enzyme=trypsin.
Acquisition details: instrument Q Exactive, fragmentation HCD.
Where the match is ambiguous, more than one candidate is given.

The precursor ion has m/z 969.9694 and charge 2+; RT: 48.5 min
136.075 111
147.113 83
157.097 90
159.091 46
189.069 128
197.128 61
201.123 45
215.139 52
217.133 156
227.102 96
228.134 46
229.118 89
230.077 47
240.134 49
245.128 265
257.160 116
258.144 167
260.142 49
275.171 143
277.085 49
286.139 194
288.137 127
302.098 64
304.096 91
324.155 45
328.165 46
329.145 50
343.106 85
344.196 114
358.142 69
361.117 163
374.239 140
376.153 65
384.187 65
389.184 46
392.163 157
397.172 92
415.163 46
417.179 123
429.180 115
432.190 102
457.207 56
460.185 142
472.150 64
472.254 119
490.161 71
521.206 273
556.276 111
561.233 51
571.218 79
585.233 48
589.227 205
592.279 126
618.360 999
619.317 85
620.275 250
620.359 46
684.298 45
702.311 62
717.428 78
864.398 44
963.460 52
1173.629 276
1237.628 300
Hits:
#1 GDMGVEIPFM(+15.99)EVPFVQK [very strong]
Modifications: oxidation on M10; Monoisotopic mass: 1937.9267 Da; Intensity explained: 66%; Bonds covered: 10 of 16; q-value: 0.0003; Order not fixed by the main ion series: G1-M3, P8-E11, P13-F14
Interpreted peaks: 147.113 y1, 257.160 y2-H2O, 258.144 y2-NH3, 275.171 y2, 286.139 internal GVE, 288.137 internal MGV, 304.096 b3, 343.106 b4-H2O, 344.196 internal VPF, 358.142 internal M(+15.99)EV-H2O, 361.117 b4, 374.239 y3, 376.153 internal M(+15.99)EV, 392.163 internal PFM(+15.99), 417.179 internal MGVE, 432.190 a5, 460.185 b5, 472.254 internal PFVQ, 521.206 internal PFM(+15.99)E, 561.233 a6, 571.218 b6-H2O, 589.227 b6, 618.360 y5, 619.317 y10(2+), 620.275 internal PFM(+15.99)EV, 684.298 b7-H2O, 702.311 b7, 717.428 y6, 1173.629 y10-CH4SO, 1237.628 y10